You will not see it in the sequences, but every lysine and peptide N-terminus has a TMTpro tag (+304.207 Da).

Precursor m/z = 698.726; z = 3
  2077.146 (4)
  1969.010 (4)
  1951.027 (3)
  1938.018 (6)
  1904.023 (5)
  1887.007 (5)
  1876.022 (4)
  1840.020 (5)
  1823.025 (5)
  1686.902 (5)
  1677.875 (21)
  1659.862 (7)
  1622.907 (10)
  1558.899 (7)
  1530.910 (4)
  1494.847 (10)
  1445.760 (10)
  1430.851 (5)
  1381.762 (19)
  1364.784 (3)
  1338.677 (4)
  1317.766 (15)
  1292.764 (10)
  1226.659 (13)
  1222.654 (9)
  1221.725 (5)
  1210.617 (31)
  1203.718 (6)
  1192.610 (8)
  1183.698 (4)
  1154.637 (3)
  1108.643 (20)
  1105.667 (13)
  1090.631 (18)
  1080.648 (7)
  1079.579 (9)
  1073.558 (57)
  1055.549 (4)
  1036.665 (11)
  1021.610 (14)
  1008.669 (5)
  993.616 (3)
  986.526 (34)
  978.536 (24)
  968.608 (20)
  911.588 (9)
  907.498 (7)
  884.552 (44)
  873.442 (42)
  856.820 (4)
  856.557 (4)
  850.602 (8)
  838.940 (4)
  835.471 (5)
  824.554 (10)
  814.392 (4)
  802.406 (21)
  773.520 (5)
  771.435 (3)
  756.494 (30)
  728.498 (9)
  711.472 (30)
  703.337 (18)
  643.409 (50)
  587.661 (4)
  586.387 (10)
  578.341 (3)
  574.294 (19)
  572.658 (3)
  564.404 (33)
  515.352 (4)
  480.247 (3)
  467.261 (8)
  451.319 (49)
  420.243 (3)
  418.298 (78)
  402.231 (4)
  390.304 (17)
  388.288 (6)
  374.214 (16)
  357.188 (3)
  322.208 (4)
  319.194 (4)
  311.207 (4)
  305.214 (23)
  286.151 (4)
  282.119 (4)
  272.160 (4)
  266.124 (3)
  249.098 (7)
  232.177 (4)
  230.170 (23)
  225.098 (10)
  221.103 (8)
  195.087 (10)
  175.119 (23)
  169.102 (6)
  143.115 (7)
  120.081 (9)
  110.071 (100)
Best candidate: LPAGLQHSLAVEAEAQR (confident)
Mods: only the fixed ones
Bond coverage: 14 of 16
Taxon: Mus musculus
Measured neutral mass: 2093.156 Da
Residues the ladder does not order: A13-E14, A15-Q16
Interpreted peaks: imm. H (110.07); b1 (418.30); y10 (1073.56); b4 (643.41); b6 (884.55); y8 (873.44); y9 (986.53); y11 (1210.62); b5 (756.49); tag ion (305.21); y1 (175.12); y7 (802.41); b8 (1108.64); y5 (574.29); y6 (703.34); b8-H2O (1090.63); a1 (390.30); y3 (374.21); b7 (1021.61); b3 (586.39); b10 (1292.76); int. HS (225.10); a5 (728.50); y11-H2O (1192.61); int. PAGLQ (467.26); a8 (1080.65); b9-H2O (1203.72); b9 (1221.73); y10-H2O (1055.55); y2-NH3 (286.15); int. SLA (272.16); y16^2 (838.94); a6 (856.56); b2 (515.35); y12 (1338.68); y3-NH3 (357.19); a7 (993.62); int. QH (266.12)

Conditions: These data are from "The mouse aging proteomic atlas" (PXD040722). Sample: Mus musculus. Sample details: strain: C57BL/6J; genotype: wild type; mixed in run: ages 6, 15, 24 and 30 months. Proteins were cut into peptides with trypsin. The peptides were measured on Orbitrap Fusion Lumos.